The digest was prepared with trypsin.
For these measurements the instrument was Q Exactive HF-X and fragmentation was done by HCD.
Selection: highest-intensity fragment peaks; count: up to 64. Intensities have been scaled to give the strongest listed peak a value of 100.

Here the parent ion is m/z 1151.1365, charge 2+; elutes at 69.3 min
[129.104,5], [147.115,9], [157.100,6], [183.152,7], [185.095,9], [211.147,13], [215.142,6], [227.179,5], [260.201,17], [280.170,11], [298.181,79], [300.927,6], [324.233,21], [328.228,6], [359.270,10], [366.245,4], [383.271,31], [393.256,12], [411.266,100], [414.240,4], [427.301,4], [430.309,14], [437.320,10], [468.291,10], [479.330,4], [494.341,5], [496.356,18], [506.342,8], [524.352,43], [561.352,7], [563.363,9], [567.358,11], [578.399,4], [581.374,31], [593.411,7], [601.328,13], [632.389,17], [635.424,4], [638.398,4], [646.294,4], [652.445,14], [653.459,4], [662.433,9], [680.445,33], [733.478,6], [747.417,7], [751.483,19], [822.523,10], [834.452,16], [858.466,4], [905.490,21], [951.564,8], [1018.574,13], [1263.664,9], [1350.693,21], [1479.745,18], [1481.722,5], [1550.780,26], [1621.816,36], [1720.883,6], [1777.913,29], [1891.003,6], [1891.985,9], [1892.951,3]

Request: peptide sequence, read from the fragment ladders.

The precursor m/z of 1151.1365 at charge 2+ translates to a neutral mass of 2300.258 Da.

The y series goes from the C-terminus, and its starting value is water plus a proton (19.018):
y1 147.115: +128.097 = K
y2 260.201: +113.086 = L/I
y3 359.270: +99.069 = V
y4 430.309: +71.039 = A
y5 561.352: +131.043 = M
y6 632.389: +71.037 = A
y7 747.417: +115.028 = D
y8 834.452: +87.035 = S
y9 905.490: +71.038 = A
y10 1018.574: +113.084 = L/I
y12 1263.664: +245.090 = a gap that fits M + N (order open)
y13 1350.693: +87.029 = S
y14 1479.745: +129.052 = E
y15 1550.780: +71.035 = A
y16 1621.816: +71.036 = A
y17 1720.883: +99.067 = V
y18 1777.913: +57.030 = G
y19 1891.003: +113.090 = L/I
MH+ exceeds the last y ion by 410.26, corresponding to a gap that this step does not resolve

We read the b series from the N-terminus, starting from a proton (1.007):
b2 185.095: +184.088 = a gap that fits P + S (order open)
b3 298.181: +113.086 = L/I
b4 411.266: +113.085 = L/I
b5 524.352: +113.086 = L/I
b6 581.374: +57.022 = G
b7 680.445: +99.071 = V
b8 751.483: +71.038 = A
b9 822.523: +71.040 = A
b10 951.564: +129.041 = E

Combined: <gap 184.088>LLLGVAAES<gap 245.090>LASDAMAVLK. These steps give only the mass of each gap. L stands for leucine or isoleucine, which have the same mass.

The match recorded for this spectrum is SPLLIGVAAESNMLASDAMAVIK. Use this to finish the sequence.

184.088 Da is SP, whose residues add up to 184.085.
245.090 Da is NM, whose residues add up to 245.083.
The whole peptide comes to 2300.212 Da, against 2300.258 measured.

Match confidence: 0.99
Marked peaks: [(147.12, "y(1)"), (260.20, "y(2)"), (359.27, "y(3)"), (430.31, "y(4)"), (561.35, "y(5)"), (632.39, "y(6)"), (747.42, "y(7)"), (834.45, "y(8)"), (905.49, "y(9)"), (1018.57, "y(10)"), (1263.66, "y(12)"), (1350.69, "y(13)"), (1479.75, "y(14)"), (1550.78, "y(15)"), (1621.82, "y(16)"), (1720.88, "y(17)"), (1777.91, "y(18)"), (1891.00, "y(19)"), (185.10, "b(2)"), (298.18, "b(3)"), (411.27, "b(4)"), (524.35, "b(5)"), (581.37, "b(6)"), (680.45, "b(7)"), (751.48, "b(8)"), (822.52, "b(9)"), (951.56, "b(10)"), (129.10, "y(1)-H2O"), (280.17, "b(3)-H2O"), (393.26, "b(4)-H2O"), (506.34, "b(5)-H2O"), (563.36, "b(6)-H2O"), (662.43, "b(7)-H2O"), (733.48, "b(8)-H2O"), (157.10, "a(2)"), (383.27, "a(4)"), (496.36, "a(5)"), (652.45, "a(7)"), (183.15, "int PL-CO"), (211.15, "int PL"), (227.18, "int LL"), (324.23, "int PLL"), (437.32, "int PLLI"), (494.34, "int PLLIG"), (593.41, "int PLLIGV")]